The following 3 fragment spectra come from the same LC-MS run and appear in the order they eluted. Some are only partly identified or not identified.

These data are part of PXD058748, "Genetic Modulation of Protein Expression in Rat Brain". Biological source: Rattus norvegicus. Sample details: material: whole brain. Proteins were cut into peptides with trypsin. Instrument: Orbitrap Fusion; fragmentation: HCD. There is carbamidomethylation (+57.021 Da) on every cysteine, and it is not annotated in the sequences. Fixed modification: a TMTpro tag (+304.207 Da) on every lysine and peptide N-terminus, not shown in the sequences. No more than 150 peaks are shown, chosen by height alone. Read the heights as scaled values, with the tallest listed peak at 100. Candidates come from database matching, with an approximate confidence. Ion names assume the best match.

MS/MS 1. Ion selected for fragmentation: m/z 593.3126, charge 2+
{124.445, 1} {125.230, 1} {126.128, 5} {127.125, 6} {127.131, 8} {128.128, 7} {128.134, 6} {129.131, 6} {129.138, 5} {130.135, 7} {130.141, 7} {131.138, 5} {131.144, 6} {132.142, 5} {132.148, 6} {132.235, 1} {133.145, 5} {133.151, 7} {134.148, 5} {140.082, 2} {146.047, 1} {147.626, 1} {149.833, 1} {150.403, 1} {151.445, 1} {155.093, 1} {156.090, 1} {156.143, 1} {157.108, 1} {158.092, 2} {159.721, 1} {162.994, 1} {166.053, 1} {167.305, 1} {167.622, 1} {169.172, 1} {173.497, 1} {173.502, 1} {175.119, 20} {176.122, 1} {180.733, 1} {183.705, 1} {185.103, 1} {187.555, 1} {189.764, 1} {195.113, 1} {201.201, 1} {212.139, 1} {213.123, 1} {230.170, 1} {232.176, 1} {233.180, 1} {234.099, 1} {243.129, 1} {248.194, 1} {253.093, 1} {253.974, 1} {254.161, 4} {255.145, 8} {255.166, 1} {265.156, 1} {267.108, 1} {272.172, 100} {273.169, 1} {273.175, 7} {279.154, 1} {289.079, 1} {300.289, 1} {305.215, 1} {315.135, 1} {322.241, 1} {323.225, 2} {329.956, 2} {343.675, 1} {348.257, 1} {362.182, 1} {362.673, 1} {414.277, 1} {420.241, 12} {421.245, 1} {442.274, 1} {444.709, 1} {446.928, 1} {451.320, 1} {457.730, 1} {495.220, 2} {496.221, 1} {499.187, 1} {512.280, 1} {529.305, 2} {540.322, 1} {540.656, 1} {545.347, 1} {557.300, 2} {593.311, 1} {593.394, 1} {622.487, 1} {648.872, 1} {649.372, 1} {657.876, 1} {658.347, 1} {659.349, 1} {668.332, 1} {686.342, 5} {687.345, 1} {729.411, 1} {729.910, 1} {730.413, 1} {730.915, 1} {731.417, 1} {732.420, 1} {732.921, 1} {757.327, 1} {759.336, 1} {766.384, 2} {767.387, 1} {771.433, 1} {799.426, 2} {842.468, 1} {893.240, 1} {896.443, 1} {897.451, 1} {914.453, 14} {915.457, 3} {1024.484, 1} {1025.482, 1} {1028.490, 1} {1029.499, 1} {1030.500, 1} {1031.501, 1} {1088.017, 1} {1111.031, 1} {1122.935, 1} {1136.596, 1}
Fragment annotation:
175.119	y1
272.172	y2
766.384	y6
420.241	b1
557.300	b2
686.342	b3
799.426	b4
914.453	b5
457.730	b5^2
157.108	y1-H2O
158.092	y1-NH3
254.161	y2-H2O
255.145	y2-NH3
668.332	b3-H2O
896.443	b5-H2O
529.305	a2
658.347	a3
771.433	a4
593.311	parent^2
267.108	internal HE
495.220	internal HELD
305.215	tag ion
126.128	tag reporter
127.125	tag reporter
127.131	tag reporter
128.128	tag reporter
128.134	tag reporter
129.131	tag reporter
129.138	tag reporter
130.135	tag reporter
130.141	tag reporter
131.138	tag reporter
131.144	tag reporter
132.142	tag reporter
132.148	tag reporter
133.145	tag reporter
133.151	tag reporter
134.148	tag reporter
176.122	y1+i
255.166	y2-H2O+i
273.175	y2+i
421.245	b1+i
496.221	internal HELD+i
659.349	a3+i
687.345	b3+i
767.387	y6+i
897.451	b5-H2O+i
915.457	b5+i
Matches:
* DHELDPR (confidence 85%)
Formula: C44[13C]7H81N13[15N]2O17
Mass error: -0.3 ppm
Intensity explained: 87%

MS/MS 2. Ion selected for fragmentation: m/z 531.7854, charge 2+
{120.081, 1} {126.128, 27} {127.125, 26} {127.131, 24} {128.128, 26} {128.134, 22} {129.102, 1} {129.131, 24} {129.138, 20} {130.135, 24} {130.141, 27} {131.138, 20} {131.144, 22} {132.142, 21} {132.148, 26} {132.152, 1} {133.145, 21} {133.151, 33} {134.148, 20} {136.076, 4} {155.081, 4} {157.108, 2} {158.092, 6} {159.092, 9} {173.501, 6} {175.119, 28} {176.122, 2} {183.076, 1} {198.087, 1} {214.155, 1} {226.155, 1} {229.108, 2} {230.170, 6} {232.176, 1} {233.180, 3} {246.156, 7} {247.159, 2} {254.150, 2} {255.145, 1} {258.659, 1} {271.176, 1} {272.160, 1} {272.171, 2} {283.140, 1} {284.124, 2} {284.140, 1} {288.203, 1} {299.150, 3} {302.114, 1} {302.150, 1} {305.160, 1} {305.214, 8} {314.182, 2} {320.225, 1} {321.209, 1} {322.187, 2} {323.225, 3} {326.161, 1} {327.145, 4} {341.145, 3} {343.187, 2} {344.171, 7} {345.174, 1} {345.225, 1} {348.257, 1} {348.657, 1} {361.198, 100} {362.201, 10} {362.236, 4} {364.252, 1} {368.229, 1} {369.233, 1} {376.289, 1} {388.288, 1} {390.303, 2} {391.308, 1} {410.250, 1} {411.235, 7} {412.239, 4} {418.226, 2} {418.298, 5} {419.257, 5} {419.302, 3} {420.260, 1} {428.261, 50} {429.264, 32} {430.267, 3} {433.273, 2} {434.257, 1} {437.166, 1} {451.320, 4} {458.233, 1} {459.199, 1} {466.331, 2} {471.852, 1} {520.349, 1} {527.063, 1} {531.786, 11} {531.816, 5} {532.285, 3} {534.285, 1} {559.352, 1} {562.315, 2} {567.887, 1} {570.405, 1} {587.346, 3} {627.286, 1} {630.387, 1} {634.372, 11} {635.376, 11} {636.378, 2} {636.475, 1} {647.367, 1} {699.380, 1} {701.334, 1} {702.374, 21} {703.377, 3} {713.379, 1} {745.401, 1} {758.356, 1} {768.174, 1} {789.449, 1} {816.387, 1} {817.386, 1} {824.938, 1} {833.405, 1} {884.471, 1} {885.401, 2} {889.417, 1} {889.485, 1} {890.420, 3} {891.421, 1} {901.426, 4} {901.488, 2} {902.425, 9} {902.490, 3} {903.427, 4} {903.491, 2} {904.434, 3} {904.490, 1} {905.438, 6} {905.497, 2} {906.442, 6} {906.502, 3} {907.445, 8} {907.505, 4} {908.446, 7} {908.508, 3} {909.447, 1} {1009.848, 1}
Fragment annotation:
175.119	y1
361.198	y2
701.334	y6
362.236	b1
419.257	b2
587.346	b4
702.374	b5
157.108	y1-H2O
158.092	y1-NH3
343.187	y2-H2O
344.171	y2-NH3
459.199	y3-NH3
627.286	y5-NH3
559.352	a4
531.786	parent^2
155.081	internal GP
284.124	internal PAD
302.114	internal DW
341.145	internal GPAD
159.092	W immonium
305.214	tag ion
126.128	tag reporter
127.125	tag reporter
127.131	tag reporter
128.128	tag reporter
128.134	tag reporter
129.131	tag reporter
129.138	tag reporter
130.135	tag reporter
130.141	tag reporter
131.138	tag reporter
131.144	tag reporter
132.142	tag reporter
132.148	tag reporter
132.152	tag reporter
133.145	tag reporter
133.151	tag reporter
134.148	tag reporter
176.122	y1+i
345.174	y2-NH3+i
362.201	y2+i
420.260	b2+i
532.285	parent^2+i
703.377	b5+i
Matches:
* GGPADWR (confidence 70%)

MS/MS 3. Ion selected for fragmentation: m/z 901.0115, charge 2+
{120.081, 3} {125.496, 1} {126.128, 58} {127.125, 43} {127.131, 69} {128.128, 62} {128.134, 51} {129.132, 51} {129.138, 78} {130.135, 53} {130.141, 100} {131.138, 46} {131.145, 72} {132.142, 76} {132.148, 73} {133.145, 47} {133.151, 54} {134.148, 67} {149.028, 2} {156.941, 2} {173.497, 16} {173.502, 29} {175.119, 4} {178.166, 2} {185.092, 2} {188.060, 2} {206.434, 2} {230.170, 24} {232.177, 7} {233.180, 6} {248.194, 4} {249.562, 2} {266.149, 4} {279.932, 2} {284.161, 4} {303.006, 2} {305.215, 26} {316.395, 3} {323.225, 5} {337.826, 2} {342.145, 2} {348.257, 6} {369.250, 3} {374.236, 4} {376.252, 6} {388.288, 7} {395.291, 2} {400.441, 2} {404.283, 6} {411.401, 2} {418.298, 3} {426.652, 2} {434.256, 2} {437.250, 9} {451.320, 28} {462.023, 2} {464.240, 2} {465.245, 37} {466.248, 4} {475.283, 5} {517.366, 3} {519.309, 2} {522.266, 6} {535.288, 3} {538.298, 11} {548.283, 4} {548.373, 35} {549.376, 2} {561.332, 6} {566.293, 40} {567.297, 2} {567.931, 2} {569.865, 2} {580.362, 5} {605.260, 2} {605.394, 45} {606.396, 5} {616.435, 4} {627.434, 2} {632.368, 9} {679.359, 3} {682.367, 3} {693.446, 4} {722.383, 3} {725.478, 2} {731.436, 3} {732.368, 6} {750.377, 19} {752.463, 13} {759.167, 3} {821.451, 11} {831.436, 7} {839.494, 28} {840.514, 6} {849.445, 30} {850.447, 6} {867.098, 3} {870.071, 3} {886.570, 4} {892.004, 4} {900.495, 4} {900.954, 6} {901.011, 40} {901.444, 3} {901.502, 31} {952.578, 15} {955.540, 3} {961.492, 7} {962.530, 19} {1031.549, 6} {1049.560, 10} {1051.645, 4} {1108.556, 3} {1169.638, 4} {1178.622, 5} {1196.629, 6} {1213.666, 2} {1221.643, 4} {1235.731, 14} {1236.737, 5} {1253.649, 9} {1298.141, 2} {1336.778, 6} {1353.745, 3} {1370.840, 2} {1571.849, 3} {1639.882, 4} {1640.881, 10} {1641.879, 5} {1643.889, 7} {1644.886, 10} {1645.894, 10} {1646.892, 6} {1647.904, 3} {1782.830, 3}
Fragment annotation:
451.320	y1
548.373	y2
605.394	y3
752.463	y4
839.494	y5
952.578	y6
1051.645	y7
1235.731	y9
1336.778	y10
465.245	b1
566.293	b2
750.377	b4
849.445	b5
962.530	b6
1049.560	b7
1196.629	b8
1253.649	b9
561.332	y8-NH3^2
548.283	b2-H2O
732.368	b4-H2O
831.436	b5-H2O
1031.549	b7-H2O
1178.622	b8-H2O
437.250	a1
538.298	a2
722.383	a4
821.451	a5
892.004	parent-H2O^2
901.011	parent^2
185.092	internal PS
266.149	internal PSV-H2O
284.161	internal PSV
120.081	F immonium
305.215	tag ion
126.128	tag reporter
127.125	tag reporter
127.131	tag reporter
128.128	tag reporter
128.134	tag reporter
129.132	tag reporter
129.138	tag reporter
130.135	tag reporter
130.141	tag reporter
131.138	tag reporter
131.145	tag reporter
132.142	tag reporter
132.148	tag reporter
133.145	tag reporter
133.151	tag reporter
134.148	tag reporter
466.248	b1+i
549.376	y2+i
567.297	b2+i
606.396	y3+i
850.447	b5+i
1236.737	y9+i
Matches:
* CTPSVISFGPK (confidence 99%)
Formula: C69[13C]14H135N15[15N]4O22S
Mass error: -0.9 ppm
Intensity explained: 80%